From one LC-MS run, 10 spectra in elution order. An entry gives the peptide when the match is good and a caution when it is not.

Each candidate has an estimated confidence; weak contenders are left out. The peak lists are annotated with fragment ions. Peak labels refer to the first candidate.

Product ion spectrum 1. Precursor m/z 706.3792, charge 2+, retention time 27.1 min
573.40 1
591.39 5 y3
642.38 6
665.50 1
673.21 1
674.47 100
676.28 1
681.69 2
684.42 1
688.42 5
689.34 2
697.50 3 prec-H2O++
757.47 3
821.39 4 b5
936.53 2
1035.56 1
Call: (tmt)-M(ox)VTEDQSK(tmt) (90%)
Modified residues: a TMT 6/10/11-plex tag on the N-terminus, oxidation on M1 and a TMT 6/10/11-plex tag on K8
Monoisotopic mass: 1410.7430 Da
Precursor error: +0.6 ppm
Matched intensity: 9%
Protein: Large ribosomal subunit protein mL39 (MRPL39, Q9NYK5)
Order not fixed by the main ion series: M1-D5, Q6-K8

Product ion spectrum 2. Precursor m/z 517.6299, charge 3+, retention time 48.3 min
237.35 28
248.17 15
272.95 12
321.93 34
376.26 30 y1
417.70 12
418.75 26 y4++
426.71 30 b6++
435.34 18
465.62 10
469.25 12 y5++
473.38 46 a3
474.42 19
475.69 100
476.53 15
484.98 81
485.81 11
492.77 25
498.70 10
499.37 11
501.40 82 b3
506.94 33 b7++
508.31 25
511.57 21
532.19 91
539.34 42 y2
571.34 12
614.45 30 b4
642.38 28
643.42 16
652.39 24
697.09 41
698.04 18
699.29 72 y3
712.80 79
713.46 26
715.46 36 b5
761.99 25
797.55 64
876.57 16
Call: (tmt)-GTLITHC(cam)YK(tmt) (99%)
Modified residues: a TMT 6/10/11-plex tag on the N-terminus, carbamidomethylation on C7 and a TMT 6/10/11-plex tag on K9
Monoisotopic mass: 1549.8692 Da
Precursor error: -0.9 ppm
Matched intensity: 33%
Protein: HEAT repeat-containing protein 1 (HEATR1, Q9H583)
Order not fixed by the main ion series: G1-L3

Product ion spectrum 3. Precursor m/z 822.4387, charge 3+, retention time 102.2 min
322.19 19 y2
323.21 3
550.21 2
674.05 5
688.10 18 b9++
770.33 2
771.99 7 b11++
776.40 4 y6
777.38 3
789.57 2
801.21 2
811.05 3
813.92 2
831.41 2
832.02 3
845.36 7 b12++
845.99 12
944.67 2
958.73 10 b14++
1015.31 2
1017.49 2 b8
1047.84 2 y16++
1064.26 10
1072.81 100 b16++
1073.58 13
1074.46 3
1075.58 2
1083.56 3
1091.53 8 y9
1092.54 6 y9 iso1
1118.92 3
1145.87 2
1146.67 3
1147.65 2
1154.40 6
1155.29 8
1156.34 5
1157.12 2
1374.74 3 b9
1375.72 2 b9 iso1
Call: (tmt)-AASLGC(cam)NNK(tmt)PAFPELDFR (99%)
Modified residues: a TMT 6/10/11-plex tag on the N-terminus, carbamidomethylation on C6 and a TMT 6/10/11-plex tag on K9
Monoisotopic mass: 2464.2939 Da
Precursor error: +0.2 ppm
Matched intensity: 64%
Protein: Nucleotidyltransferase MB21D2 (MB21D2, Q8IYB1)
Order not fixed by the main ion series: A1-A2, S3-N8, P10-A11, P13-E14, L15-D16, F17-R18

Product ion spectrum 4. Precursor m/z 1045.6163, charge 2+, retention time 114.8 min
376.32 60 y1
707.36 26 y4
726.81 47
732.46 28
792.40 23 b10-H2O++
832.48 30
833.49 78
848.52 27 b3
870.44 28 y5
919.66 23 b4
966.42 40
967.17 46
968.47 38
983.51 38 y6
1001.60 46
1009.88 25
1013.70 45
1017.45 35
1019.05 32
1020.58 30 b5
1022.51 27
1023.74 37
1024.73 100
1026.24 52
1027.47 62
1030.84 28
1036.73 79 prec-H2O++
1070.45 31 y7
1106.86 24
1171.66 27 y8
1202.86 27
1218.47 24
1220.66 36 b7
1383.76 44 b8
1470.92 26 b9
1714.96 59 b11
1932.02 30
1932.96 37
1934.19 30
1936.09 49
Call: (tmt)-K(tmt)NFATSLYSMIK(tmt) (99%)
Modified residues: a TMT 6/10/11-plex tag on the N-terminus, a TMT 6/10/11-plex tag on K1 and a TMT 6/10/11-plex tag on K12
Monoisotopic mass: 2089.2214 Da
Precursor error: -1.6 ppm
Matched intensity: 35%
Protein: Annexin A5 (ANXA5, P08758)
Order not fixed by the main ion series: K1-F3, M10-I11

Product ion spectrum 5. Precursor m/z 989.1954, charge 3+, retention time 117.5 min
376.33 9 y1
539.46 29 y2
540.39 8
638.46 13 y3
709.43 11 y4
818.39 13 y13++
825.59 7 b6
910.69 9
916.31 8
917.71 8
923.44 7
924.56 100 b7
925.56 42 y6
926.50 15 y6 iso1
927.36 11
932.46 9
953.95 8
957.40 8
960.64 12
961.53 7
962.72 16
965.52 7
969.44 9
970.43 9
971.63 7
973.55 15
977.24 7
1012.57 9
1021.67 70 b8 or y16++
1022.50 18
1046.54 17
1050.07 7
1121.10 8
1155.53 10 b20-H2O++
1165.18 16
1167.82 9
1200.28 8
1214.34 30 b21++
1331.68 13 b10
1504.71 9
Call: (tmt)-LPQGSLVPYM(ox)PNAVEQASEAVYK(tmt) (90%)
Modified residues: a TMT 6/10/11-plex tag on the N-terminus, oxidation on M10 and a TMT 6/10/11-plex tag on K23
Monoisotopic mass: 2964.5672 Da
Precursor error: -1.0 ppm
Matched intensity: 58%
Protein: FAD synthase (FLAD1, Q8NFF5)
Order not fixed by the main ion series: L1-L6, P8-M10, P11-A17, S18-E19

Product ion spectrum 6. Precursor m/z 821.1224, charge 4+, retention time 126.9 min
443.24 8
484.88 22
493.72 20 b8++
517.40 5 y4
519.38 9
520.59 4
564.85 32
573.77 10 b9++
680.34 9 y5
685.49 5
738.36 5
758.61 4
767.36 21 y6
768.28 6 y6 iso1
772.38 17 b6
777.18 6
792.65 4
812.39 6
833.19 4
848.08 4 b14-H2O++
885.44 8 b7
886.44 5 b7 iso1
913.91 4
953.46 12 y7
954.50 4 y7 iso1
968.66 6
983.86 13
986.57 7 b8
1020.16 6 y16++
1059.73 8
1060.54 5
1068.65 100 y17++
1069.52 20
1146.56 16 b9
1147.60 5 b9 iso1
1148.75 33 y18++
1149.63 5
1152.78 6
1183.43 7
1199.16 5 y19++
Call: (tmt)-AASPSELTC(cam)PPGWEWEDDAWSYDINR (90%)
Modified residues: a TMT 6/10/11-plex tag on the N-terminus and carbamidomethylation on C9
Monoisotopic mass: 3280.4610 Da
Precursor error: -0.2 ppm
Matched intensity: 62%
Protein: Myoferlin (MYOF, Q9NZM1)
Order not fixed by the main ion series: A1-E6, P11-A19, D23-R26

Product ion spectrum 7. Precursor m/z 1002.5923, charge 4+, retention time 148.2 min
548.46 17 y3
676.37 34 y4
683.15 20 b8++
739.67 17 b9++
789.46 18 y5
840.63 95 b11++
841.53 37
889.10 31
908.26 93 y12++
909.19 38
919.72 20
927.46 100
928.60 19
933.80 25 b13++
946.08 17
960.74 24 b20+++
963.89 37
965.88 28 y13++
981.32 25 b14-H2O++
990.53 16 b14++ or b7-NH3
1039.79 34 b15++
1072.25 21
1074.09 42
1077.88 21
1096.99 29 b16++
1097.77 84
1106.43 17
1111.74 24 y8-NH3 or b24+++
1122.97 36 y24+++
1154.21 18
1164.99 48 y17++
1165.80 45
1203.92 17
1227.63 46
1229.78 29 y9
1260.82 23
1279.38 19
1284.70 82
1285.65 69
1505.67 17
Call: (tmt)-VAIEHLDK(tmt)ISDSVLVDIK(tmt)DTEPLIQTAK(tmt) (99%)
Modified residues: a TMT 6/10/11-plex tag on the N-terminus, a TMT 6/10/11-plex tag on K8, a TMT 6/10/11-plex tag on K18 and a TMT 6/10/11-plex tag on K28
Monoisotopic mass: 4006.3377 Da
Precursor error: +0.6 ppm
Matched intensity: 43%
Protein: T-complex protein 1 subunit epsilon (CCT5, P48643)
Order not fixed by the main ion series: V1-E4, H5-K8, S10-D11, S12-V13, L14-V15, I17-D19, E21-L23, T26-K28

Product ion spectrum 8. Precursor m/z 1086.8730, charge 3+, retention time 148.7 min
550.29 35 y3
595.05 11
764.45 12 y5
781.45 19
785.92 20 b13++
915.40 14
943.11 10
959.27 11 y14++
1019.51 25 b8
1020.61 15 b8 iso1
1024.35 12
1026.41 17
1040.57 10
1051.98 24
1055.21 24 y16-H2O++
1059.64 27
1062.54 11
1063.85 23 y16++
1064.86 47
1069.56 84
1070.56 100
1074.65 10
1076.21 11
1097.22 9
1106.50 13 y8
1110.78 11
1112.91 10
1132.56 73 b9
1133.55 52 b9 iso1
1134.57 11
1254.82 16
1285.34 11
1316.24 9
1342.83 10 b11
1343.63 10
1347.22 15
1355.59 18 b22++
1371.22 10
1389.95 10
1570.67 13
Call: (tmt)-LMSANASDLPLNIEC(cam)FM(ox)NDLDVSSK(tmt) (90%)
Modified residues: a TMT 6/10/11-plex tag on the N-terminus, carbamidomethylation on C15, oxidation on M17 and a TMT 6/10/11-plex tag on K25
Monoisotopic mass: 3257.6024 Da
Precursor error: -1.6 ppm
Matched intensity: 38%
Protein: Heat shock 70 kDa protein 4L (HSPA4L, O95757)
Order not fixed by the main ion series: L1-D8, P10-L11, N12-I13, E14-M17, N18-L20, D21-V22, S23-K25

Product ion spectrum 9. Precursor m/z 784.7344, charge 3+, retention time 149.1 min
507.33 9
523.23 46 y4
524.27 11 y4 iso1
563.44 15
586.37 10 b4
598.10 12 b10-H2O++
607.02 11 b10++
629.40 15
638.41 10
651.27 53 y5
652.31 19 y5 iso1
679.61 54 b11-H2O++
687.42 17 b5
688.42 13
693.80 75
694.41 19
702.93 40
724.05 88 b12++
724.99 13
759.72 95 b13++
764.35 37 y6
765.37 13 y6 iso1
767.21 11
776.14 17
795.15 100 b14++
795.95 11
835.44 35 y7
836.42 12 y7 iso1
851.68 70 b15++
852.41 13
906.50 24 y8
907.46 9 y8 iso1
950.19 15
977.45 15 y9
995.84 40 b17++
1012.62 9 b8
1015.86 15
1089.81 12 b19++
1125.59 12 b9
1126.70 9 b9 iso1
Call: (tmt)-DAGLTPDLLSYAAALQC(cam)MGR (99%)
Modified residues: a TMT 6/10/11-plex tag on the N-terminus and carbamidomethylation on C17
Monoisotopic mass: 2351.1816 Da
Precursor error: -0.1 ppm
Matched intensity: 74%
Protein: DNA-directed RNA polymerase, mitochondrial (POLRMT, O00411)
Order not fixed by the main ion series: D1-L4, P6-L8, M18-G19

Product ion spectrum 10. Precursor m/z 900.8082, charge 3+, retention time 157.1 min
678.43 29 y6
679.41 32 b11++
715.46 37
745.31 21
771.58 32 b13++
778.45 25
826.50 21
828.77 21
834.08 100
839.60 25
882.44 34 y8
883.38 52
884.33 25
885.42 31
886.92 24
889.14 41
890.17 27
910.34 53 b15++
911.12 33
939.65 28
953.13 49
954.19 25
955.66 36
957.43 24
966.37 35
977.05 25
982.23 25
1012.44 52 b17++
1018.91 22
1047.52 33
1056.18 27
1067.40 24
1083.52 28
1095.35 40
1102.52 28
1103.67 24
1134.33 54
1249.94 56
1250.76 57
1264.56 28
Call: (tmt)-TIDIGVVTAEEALNYGFSGVM(ox)LR (60%)

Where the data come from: Sample species: Homo sapiens. The sample: fraction: 18. For digestion, trypsin was used. The spectra come from Orbitrap Fusion Lumos, and fragmentation was by CID. The fragment scans are low resolution (about ±0.5 m/z).